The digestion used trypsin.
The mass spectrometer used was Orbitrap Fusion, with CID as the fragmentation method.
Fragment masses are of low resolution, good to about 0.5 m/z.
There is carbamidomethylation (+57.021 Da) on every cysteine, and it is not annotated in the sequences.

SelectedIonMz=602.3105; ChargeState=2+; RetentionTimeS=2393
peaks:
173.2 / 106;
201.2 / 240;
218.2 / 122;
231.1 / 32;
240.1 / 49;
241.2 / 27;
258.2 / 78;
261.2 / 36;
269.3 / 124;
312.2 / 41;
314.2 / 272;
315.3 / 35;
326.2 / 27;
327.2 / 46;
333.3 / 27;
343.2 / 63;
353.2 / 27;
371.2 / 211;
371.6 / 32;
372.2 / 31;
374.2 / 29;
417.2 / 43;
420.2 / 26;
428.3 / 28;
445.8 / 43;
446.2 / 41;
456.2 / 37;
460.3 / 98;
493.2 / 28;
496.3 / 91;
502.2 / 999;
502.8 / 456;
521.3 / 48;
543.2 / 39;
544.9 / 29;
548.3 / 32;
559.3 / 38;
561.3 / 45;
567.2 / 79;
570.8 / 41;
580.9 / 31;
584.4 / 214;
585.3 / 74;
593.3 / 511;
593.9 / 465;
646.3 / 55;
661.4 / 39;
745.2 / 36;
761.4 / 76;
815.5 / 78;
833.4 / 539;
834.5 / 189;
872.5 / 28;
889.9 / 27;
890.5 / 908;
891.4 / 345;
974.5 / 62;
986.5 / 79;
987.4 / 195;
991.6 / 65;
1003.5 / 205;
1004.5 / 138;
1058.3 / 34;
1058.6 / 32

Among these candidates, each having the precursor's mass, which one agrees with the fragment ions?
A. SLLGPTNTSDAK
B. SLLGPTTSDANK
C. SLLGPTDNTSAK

A; SLLGPTNTSDAK.

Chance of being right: 99%
Ions assigned: a2 173.2; b2 201.2; y2 218.2; b3 314.2; y3 333.3; a4 343.2; b4-H2O 353.2; b4 371.2; y8(2+) 417.2; y4 420.2; y9(2+) 445.8; y10(2+) 502.2; y5 521.3; parent-H2O(2+) 593.3; y8-H2O 815.5; y8 833.4; y8 M+1 834.5; y9 890.5; y9 M+1 891.4; y10 1003.5; y10 M+1 1004.5